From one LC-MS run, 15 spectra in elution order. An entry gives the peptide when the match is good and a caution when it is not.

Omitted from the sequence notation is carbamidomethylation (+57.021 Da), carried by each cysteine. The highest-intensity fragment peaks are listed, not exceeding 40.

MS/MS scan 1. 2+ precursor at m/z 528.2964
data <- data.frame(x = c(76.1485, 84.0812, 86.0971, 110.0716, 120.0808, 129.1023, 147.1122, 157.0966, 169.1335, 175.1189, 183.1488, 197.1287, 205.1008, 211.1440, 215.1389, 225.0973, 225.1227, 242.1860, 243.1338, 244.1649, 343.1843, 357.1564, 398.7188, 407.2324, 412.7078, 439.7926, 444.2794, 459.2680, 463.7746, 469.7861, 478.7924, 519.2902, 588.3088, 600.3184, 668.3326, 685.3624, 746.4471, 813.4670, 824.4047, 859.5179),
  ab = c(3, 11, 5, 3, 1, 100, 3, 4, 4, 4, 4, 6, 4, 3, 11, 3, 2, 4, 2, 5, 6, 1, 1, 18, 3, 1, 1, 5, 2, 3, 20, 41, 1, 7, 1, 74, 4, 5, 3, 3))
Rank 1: ELKPEGNLR
How sure: high
Molecular formula: C45H78N14O15 | Calculated mass: 1054.5771 Da | Mass error: +1.1 ppm | Bonds covered: 6 of 8
Peak assignments: immonium K-17 (84.0812) | immonium L/I (86.0971) | y1 (175.1189) | a2 (215.1389) | b2-18 (225.1227) | internal LK (242.1860) | b2 (243.1338) | y6^2+ (343.1843) | y7-17^2+ (398.7188) | y7^2+ (407.2324) | y4 (459.2680) | y8^2+ (463.7746) | precursor-18^2+ (519.2902) | y5 (588.3088) | y6-17 (668.3326) | y6 (685.3624)

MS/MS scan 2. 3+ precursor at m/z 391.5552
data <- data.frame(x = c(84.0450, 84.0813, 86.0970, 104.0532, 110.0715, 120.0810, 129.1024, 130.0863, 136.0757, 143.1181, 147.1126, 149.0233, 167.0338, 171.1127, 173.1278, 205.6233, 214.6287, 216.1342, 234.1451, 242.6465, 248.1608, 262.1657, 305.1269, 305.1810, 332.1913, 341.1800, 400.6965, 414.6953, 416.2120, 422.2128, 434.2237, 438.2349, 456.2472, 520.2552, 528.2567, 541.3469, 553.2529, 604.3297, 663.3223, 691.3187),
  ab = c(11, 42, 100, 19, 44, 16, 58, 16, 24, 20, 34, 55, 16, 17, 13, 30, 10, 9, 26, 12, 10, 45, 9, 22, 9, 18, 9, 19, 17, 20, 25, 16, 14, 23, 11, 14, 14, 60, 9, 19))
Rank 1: EKTPIGLEASK
How sure: very high
Molecular formula: C51H89N13O18 | Calculated mass: 1171.6449 Da | Mass error: -0.9 ppm | Bonds covered: 6 of 10
Peak assignments: immonium E-18 (84.0450) | immonium K-17 (84.0813) | immonium L/I (86.0970) | y1-18 (129.1024) | y1-17 (130.0863) | y1 (147.1126) | y2-18 (216.1342) | y2 (234.1451) | y3 (305.1810) | b3-18 (341.1800) | y4-18 (416.2120) | y4 (434.2237) | b4-18 (438.2349) | b4 (456.2472) | y6 (604.3297)

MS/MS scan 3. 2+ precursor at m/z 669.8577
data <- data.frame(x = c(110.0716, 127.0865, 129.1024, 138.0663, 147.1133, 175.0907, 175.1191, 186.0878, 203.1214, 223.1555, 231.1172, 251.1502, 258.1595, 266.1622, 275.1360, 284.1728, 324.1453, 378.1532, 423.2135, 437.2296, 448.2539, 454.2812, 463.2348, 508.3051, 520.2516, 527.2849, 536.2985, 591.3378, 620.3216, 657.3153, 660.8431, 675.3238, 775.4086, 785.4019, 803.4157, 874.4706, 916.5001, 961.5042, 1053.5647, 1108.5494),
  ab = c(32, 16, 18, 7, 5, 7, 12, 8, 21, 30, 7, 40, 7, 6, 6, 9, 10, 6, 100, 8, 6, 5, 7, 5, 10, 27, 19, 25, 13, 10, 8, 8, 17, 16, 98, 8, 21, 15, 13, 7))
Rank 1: VWHIPDHGLHK
How sure: very high
Molecular formula: C63H91N19O14 | Calculated mass: 1337.6993 Da | Mass error: +1.2 ppm | Bonds covered: 8 of 10
Peak assignments: immonium H (110.0716) | y1-18 (129.1024) | y1 (147.1133) | internal HI-28 (223.1555) | internal HI (251.1502) | a2 (258.1595) | y2-18 (266.1622) | y2 (284.1728) | internal WH (324.1453) | b3 (423.2135) | internal WHI (437.2296) | y4 (454.2812) | internal HIPD (463.2348) | a4 (508.3051) | internal PDHGL (520.2516) | y9^2+ (527.2849) | b4 (536.2985) | y5 (591.3378) | y10^2+ (620.3216) | internal PDHGLH (657.3153) | precursor-18^2+ (660.8431) | y7-18 (785.4019) | y7 (803.4157) | y8 (916.5001) | y9 (1053.5647)

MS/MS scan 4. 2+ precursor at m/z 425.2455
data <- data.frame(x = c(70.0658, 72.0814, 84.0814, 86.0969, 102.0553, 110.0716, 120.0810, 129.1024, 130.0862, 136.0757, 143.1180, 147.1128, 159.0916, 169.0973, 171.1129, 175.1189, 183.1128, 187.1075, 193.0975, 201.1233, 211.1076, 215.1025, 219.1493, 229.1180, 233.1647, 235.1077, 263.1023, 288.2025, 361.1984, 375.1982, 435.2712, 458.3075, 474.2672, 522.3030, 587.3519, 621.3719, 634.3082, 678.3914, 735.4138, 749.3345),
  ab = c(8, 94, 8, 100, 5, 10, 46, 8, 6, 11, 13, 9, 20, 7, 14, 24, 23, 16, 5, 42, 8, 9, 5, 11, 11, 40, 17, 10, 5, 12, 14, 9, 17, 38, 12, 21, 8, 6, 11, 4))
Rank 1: EVVSFIR
How sure: high
Molecular formula: C39H64N10O11 | Calculated mass: 848.4756 Da | Mass error: +1.0 ppm | Bonds covered: 5 of 6
Peak assignments: immonium V (72.0814) | immonium L/I (86.0969) | a1 (102.0553) | immonium F (120.0810) | internal VS-18 (169.0973) | y1 (175.1189) | internal VS (187.1075) | a2 (201.1233) | b2-18 (211.1076) | b2 (229.1180) | internal SF (235.1077) | y2 (288.2025) | y3 (435.2712) | y4 (522.3030) | y5 (621.3719)

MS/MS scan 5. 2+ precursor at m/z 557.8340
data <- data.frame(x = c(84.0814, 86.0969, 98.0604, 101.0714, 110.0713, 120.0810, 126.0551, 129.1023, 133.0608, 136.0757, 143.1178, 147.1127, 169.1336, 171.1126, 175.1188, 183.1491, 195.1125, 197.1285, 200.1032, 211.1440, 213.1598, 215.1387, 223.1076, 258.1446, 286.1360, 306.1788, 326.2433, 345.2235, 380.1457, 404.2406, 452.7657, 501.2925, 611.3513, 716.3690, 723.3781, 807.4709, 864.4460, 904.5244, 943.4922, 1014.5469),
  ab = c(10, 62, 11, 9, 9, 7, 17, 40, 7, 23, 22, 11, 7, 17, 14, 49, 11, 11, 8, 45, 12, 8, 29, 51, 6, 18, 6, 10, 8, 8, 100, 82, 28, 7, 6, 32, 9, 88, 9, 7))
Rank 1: IPPPVPPIER
How sure: high
Molecular formula: C53H87N13O13 | Calculated mass: 1113.6546 Da | Mass error: -1.1 ppm | Bonds covered: 5 of 9
Peak assignments: immonium L/I (86.0969) | internal PV-28 (169.1336) | y1 (175.1188) | a2 (183.1491) | internal PP (195.1125) | internal PV (197.1285) | b2 (211.1440) | y5^2+ (306.1788) | y7^2+ (404.2406) | y8^2+ (452.7657) | y9^2+ (501.2925) | y5 (611.3513) | y7 (807.4709) | y8 (904.5244)

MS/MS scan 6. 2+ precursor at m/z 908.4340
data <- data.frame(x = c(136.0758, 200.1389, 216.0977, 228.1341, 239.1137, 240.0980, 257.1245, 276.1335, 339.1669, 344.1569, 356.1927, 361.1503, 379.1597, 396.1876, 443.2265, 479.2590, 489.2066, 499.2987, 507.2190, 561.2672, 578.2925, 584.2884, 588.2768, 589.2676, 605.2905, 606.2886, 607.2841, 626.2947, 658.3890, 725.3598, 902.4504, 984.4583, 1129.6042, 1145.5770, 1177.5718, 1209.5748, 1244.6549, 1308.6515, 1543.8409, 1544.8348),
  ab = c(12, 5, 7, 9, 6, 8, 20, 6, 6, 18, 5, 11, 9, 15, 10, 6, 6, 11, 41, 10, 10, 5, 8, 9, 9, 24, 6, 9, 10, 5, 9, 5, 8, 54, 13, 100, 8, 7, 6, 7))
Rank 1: not identified

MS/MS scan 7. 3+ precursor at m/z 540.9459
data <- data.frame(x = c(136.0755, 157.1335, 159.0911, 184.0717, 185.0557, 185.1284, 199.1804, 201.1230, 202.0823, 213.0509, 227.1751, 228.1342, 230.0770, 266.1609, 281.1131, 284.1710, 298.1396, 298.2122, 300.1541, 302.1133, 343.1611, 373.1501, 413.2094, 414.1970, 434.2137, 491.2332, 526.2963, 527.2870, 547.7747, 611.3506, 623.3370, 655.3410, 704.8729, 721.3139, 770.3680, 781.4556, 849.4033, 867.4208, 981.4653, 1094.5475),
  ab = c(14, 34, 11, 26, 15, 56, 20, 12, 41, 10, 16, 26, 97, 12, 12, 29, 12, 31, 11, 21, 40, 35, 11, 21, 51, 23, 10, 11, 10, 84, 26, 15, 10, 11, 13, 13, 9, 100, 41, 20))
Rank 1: NDIALLNPDEIEHK
How sure: very high
Molecular formula: C70H113N19O25 | Calculated mass: 1619.8155 Da | Mass error: +0.2 ppm | Bonds covered: 11 of 13
Peak assignments: internal IA-28 (157.1335) | internal IA (185.1284) | internal LL-28 (199.1804) | a2 (202.0823) | b2-17 (213.0509) | internal LL (227.1751) | internal LN (228.1342) | b2 (230.0770) | y2-18 (266.1609) | y2 (284.1710) | internal IAL (298.2122) | internal DIA (300.1541) | b3 (343.1611) | y3 (413.2094) | b4 (414.1970) | y7^2+ (434.2137) | y8^2+ (491.2332) | y4 (526.2963) | b5 (527.2870) | y9^2+ (547.7747) | b6-17 (623.3370) | y5 (655.3410) | internal PDEIEH (721.3139) | y6 (770.3680) | y7-18 (849.4033) | y7 (867.4208) | y8 (981.4653) | y9 (1094.5475)

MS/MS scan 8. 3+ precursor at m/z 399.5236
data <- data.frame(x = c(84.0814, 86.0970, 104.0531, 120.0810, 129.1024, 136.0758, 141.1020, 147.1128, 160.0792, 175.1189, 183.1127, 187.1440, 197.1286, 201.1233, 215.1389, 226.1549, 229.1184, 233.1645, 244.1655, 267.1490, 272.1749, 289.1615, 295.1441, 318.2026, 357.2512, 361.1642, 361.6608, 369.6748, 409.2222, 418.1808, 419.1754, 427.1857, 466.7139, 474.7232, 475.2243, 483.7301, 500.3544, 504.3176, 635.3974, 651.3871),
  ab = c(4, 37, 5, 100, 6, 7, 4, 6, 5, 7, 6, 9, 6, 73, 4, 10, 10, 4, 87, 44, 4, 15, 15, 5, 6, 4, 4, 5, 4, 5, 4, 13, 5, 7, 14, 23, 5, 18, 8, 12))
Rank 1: unknown

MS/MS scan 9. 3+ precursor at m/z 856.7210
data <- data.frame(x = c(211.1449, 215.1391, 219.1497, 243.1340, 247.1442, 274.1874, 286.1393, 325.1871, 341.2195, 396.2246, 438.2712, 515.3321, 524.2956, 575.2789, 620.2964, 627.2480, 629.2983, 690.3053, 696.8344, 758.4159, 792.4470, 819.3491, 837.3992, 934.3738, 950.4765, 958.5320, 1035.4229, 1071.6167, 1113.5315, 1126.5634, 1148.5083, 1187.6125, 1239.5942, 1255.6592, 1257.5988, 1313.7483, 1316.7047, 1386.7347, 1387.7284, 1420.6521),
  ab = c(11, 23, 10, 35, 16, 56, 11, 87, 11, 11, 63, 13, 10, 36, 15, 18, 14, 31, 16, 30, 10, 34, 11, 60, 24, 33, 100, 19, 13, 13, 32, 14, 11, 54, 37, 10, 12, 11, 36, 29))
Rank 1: no reliable match

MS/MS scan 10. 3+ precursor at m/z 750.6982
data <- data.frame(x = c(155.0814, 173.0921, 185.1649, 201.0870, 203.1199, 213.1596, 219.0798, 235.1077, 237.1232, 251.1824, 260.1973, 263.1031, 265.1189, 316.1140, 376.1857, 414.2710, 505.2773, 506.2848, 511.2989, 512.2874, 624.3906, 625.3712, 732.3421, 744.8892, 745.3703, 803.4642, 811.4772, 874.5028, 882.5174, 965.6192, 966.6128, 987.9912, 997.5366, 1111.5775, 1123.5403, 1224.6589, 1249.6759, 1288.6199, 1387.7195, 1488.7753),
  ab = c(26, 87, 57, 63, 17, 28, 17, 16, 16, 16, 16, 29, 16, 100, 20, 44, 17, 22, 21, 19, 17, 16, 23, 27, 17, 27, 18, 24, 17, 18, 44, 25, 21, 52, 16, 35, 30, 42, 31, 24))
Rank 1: no confident match

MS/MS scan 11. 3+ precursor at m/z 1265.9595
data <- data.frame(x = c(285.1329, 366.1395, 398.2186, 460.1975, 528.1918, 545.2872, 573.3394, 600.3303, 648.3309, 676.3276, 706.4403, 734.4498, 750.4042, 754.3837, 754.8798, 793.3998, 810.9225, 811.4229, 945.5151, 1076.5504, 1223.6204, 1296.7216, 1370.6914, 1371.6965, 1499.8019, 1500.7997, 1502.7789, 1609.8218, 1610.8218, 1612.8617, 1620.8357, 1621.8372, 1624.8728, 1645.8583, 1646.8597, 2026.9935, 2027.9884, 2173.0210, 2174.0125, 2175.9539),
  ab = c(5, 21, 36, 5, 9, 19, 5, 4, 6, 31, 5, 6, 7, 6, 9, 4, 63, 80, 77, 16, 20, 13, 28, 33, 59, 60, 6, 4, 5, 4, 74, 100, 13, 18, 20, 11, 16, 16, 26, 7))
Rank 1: unassigned

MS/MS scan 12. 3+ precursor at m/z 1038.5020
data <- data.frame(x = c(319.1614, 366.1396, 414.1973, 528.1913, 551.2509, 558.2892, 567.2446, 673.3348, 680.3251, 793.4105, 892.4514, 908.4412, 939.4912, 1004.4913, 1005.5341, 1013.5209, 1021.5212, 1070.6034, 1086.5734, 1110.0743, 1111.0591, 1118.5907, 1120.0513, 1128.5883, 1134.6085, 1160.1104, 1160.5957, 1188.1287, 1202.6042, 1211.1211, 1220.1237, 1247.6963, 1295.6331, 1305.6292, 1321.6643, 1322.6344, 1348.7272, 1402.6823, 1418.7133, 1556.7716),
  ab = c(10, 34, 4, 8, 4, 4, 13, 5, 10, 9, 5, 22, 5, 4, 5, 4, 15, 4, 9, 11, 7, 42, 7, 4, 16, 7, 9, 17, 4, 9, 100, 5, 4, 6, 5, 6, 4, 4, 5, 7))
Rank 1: no reliable match

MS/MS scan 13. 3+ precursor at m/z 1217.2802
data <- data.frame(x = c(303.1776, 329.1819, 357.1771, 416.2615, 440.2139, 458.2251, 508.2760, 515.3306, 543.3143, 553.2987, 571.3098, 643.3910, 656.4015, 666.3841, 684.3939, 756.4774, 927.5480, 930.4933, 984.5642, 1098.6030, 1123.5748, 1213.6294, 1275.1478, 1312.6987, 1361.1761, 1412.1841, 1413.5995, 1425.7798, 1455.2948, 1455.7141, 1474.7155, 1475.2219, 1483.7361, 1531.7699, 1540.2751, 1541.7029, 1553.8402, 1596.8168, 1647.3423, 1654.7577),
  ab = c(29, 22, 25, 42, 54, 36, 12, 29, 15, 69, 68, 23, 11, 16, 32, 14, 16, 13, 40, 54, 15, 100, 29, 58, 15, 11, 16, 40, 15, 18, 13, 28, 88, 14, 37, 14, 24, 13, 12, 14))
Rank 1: unidentified

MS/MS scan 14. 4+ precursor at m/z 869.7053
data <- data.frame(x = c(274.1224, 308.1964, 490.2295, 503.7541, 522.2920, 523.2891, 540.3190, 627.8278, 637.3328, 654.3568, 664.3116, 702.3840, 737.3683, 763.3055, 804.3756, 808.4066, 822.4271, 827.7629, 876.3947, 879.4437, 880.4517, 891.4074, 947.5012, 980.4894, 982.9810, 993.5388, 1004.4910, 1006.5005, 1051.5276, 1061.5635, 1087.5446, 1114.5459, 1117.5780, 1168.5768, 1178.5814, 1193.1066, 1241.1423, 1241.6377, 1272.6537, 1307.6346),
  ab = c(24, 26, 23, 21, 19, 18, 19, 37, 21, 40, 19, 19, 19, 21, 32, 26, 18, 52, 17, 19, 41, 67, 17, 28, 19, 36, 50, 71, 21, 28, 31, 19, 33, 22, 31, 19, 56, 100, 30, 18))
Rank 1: no peptide assigned

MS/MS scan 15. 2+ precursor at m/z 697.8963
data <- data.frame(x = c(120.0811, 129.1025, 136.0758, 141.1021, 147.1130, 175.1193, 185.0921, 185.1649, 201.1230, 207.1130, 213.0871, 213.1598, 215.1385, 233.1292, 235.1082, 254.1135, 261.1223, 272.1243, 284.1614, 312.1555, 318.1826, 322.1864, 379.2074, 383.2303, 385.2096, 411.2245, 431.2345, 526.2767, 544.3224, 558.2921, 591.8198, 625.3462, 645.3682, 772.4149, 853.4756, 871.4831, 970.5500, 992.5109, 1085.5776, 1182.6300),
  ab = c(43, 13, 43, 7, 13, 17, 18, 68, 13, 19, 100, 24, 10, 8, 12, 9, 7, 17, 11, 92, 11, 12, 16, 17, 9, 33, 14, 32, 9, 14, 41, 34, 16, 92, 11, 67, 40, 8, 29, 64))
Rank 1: not identified

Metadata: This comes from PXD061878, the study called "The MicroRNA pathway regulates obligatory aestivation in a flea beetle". In terms of species, the sample is from Psylliodes chrysocephalus. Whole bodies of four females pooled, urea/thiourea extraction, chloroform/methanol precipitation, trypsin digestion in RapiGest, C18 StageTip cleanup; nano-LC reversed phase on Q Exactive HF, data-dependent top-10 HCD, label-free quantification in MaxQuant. Sample details: material: whole body, adult females (pool of 4). Digestion was done with trypsin. Fragment ions were generated by HCD.